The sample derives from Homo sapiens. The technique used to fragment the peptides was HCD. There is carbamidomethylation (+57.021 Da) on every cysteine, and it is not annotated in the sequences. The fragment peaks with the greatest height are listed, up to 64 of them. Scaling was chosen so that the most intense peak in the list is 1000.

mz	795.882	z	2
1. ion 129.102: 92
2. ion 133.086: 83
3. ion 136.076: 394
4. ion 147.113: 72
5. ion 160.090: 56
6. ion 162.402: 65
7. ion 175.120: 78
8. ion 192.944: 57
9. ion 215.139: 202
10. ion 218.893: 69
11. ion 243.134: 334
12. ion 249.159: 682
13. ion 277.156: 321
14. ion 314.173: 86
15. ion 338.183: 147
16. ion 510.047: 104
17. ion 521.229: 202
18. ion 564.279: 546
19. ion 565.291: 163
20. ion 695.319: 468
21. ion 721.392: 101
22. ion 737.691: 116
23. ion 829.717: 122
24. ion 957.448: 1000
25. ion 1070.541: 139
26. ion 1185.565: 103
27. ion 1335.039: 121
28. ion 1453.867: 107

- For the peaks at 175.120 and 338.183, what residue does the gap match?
  Gap 163.063: tyrosine (Y), residue mass 163.063.

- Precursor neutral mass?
  1589.749 Da, from (m/z − 1.00728) × 2.

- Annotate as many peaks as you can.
  175.120	y1
338.183	y2
564.279	y4
695.319	y5
957.448	y7
1070.541	y8
1185.565	y9
277.156	b2
521.229	b4
249.159	a2
215.139	int. LE-CO
243.134	int. LE
136.076	Imm-Y

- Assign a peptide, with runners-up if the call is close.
  YLEDIYVMPEYR
Assignment confidence: almost certain

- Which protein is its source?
  Thialysine N-epsilon-acetyltransferase (SAT2, Q96F10), residues 90 to 101.

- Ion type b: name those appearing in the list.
  b2 and b4.

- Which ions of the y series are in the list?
  y1, y2, y4, y5, y7, y8 and y9.

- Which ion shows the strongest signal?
  The ion at m/z 957.448 is y7, corresponding to the last 7 residues (YVMPEYR), charge 1+.